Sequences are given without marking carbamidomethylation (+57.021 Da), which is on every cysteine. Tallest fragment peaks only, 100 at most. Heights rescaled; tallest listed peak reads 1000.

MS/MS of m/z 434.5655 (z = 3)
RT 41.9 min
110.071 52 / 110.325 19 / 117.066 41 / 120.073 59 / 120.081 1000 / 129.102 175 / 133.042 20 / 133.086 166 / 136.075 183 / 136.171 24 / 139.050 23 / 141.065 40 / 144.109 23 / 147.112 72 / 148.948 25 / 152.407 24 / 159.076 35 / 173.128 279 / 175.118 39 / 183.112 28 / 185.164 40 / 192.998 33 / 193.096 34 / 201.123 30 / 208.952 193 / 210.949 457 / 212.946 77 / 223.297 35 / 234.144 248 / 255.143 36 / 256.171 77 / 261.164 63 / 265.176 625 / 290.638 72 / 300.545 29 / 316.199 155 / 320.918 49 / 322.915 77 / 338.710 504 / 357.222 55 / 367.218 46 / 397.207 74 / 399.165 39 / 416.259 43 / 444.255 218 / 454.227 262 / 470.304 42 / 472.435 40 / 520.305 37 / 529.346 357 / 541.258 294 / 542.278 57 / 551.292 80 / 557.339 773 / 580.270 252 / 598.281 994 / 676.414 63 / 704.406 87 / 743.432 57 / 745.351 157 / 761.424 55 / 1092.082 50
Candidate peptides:
* SLRSLFGSGYSK	99%
Mods: none
Calculated mass: 1300.6776 Da
Precursor error: -2.2 ppm
Share of listed intensity explained: 64%
Cleavages seen: 10 of 11
Protein: Kinesin-like protein KIF1B (KIF1B, O60333)
Protein positions: 1420-1431
Measured neutral mass: 1300.675 Da
Fragment annotation:
147.112: y1 +K
234.144: y2 +S
397.207: y3 +Y
454.227: y4 +G
541.258: y5 +S
598.281: y6 +G
745.351: y7 +F
551.292: y10++ +RSL
201.123: b2 +SL
357.222: b3 +R
444.255: b4 +S
557.339: b5 +L
704.406: b6 +F
761.424: b7 +G
129.102: y1-H2O
580.270: y6-H2O
290.638: y6-H2O++
542.278: y10-H2O++
183.112: b2-H2O
173.128: a2
416.259: a4
529.346: a5
676.414: a6
470.304: internal LRSL
120.081: imm. F
136.075: imm. Y

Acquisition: Sample organism: Homo sapiens. Cleaved with trypsin. These are HCD spectra.